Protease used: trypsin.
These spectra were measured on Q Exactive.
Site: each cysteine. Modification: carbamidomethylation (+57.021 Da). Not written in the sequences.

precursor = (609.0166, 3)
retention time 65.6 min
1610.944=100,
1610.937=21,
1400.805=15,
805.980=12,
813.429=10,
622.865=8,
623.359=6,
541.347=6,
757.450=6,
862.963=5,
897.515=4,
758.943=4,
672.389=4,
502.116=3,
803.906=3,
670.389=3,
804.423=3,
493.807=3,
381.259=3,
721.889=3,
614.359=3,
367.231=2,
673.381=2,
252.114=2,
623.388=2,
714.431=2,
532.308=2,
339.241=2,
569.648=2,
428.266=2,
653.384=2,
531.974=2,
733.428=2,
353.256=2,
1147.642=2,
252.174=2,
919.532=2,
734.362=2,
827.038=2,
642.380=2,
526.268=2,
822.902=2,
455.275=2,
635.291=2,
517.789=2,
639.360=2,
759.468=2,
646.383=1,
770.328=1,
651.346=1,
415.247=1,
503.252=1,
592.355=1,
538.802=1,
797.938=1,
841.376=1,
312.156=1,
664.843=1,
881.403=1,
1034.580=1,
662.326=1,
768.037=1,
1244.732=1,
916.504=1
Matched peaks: b3+ 312.156 | y4+ 428.266 | y9++ 517.789 | y5+ 541.347 | y11++ 622.865 | y6+ 670.389 | y12++ 672.389 | y14++ 757.450 | y15++ 805.980 | y8+ 897.515 | y9+ 1034.580 | y10+ 1147.642 | y11+ 1244.732 | y13+ 1400.805 | y15+ 1610.937
ID: DVPIGVPIHNIELVPGR
Assignment confidence: firm, 99%
Mods: none; Chemical formula: C83H137N23O23; Monoisotopic mass: 1824.0258 Da; Intensity explained: 30%; Bond coverage: 11 of 16; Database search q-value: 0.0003; From protein: Uncharacterized protein (CHLRE_07g348850v5, A0A2K3DL58); Residues: 212-228; Organism: Chlamydomonas reinhardtii; Precursor neutral mass: 1824.028 Da